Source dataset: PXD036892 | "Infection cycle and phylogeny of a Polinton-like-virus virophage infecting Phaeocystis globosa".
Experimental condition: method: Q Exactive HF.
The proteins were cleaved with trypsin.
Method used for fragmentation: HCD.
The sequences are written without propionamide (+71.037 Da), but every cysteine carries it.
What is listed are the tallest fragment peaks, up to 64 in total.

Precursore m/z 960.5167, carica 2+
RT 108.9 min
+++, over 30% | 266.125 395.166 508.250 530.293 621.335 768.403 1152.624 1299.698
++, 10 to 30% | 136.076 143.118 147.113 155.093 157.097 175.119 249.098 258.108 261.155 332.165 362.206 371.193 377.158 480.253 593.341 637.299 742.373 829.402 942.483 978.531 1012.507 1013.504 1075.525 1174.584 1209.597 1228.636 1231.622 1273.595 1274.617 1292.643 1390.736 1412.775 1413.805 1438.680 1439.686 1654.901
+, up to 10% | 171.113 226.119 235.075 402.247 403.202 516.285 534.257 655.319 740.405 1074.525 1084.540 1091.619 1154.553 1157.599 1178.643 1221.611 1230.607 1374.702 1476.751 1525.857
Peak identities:
y_1 +K	147.113
y_2 +N	261.155
y_3 +T	362.206
y_5 +PA	530.293
y_7 +PD	742.373
y_8 +S	829.402
y_9 +L	942.483
y_11 +PI	1152.624
y_12 +F	1299.698
y_13 +I	1412.775
y_14 +I	1525.857
y_15 +E	1654.901
b_2 +HQ	266.125
b_3 +E	395.166
b_4 +I	508.250
b_5 +I	621.335
b_6 +F	768.403
b_8 +PI	978.531
b_9 +L	1091.619
b_12 +SPD	1390.736
b_2-NH3	249.098
b_3-H2O	377.158
a_4	480.253
a_5	593.341
a_6	740.405
internal QE	258.108
internal QEI	371.193
Shortlist:
  HQEIIFPILSPDPATNK, probability 99%
Chemical formula: C88H138N22O26
Error: +1.9 ppm
Matched intensity: 62%
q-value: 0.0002
Order taken from the database: H1-Q2, P7-I8, P11-D12, P13-A14